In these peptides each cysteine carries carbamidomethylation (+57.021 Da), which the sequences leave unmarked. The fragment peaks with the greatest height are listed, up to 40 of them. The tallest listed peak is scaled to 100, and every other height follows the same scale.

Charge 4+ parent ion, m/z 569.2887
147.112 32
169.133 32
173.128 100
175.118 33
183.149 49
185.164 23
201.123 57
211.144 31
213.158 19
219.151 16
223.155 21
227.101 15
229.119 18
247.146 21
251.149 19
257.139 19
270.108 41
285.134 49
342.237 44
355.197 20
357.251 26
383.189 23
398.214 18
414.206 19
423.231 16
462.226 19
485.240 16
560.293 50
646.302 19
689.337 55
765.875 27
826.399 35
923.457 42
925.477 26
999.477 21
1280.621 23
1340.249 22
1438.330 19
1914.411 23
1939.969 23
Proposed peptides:
  TPGDLIFHLVEEPHEHFTR, probability 0.90
PTMs: none | Formula: C104H152N28O30 | Precursor error: +1.2 ppm | Bonds covered: 8 of 18 | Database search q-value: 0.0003 | Protein's organism: Madurella mycetomatis | Residues the ladder does not order: T1-F7, H8-L9, V10-E12, F17-T18
Marked peaks: 175.118 -> y1; 423.231 -> y3; 560.293 -> y4; 689.337 -> y5; 826.399 -> y6; 923.457 -> y7; 462.226 -> y7 2+; 1280.621 -> y10; 765.875 -> y12 2+; 270.108 -> internal PGD

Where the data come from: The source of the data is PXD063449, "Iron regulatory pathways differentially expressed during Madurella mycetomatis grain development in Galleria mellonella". This one is from Madurella mycetomatis. Madurella mycetomatis grain formation was studied in a Galleria mellonella larval infection model by transcriptomics. The sample: strain: MM55; material: mycelia; treatment: iron limitation; time: 7 days; medium: iron-deplete yeast nitrogen base with glucose and glutamine, pH 6.5; extract: SDS lysate, FASP tryptic digest. Proteins were proteolysed with trypsin. Fragmentation by HCD; spectra measured on Q Exactive.